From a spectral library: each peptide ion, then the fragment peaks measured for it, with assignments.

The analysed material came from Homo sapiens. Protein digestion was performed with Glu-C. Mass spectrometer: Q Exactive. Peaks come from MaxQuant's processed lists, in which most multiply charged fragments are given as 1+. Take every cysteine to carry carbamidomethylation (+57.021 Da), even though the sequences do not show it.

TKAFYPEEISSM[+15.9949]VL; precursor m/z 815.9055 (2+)
- 120.081/51 (imm(F))
- 129.102/94
- 136.076/54 (imm(Y))
- 148.060/16
- 167.055/21
- 219.115/28
- 227.103/29
- 230.150/30 (b2)
- 231.170/39 (y2)
- 235.074/29
- 239.095/25
- 245.113/42
- 247.111/16
- 285.008/27
- 299.060/70
- 299.171/16
- 322.107/28 (int SSM[+15.9949])
- 355.068/100
- 356.145/62 (int PEE)
- 359.026/31
- 373.079/18
- 375.202/21
- 382.176/15 (int AFY)
- 421.175/18 (int SSM[+15.9949]V)
- 448.255/20 (b4)
- 469.230/47 (int PEEI)
- 510.271/27 (int KAFY)
- 538.267/44
- 556.261/23 (int PEEIS)
- 611.319/83 (b5)
- 817.890/24
- 966.457/71 (b8)
- 1020.492/17 (y9)
- 1079.540/32 (b9)
- 1148.560/16 (b10-H2O)
- 1166.572/19 (b10)
- 1217.586/26
- 1235.593/28 (b11-H2O)
- 1400.631/15 (b12)
- 1631.860/78
Reliability: 99%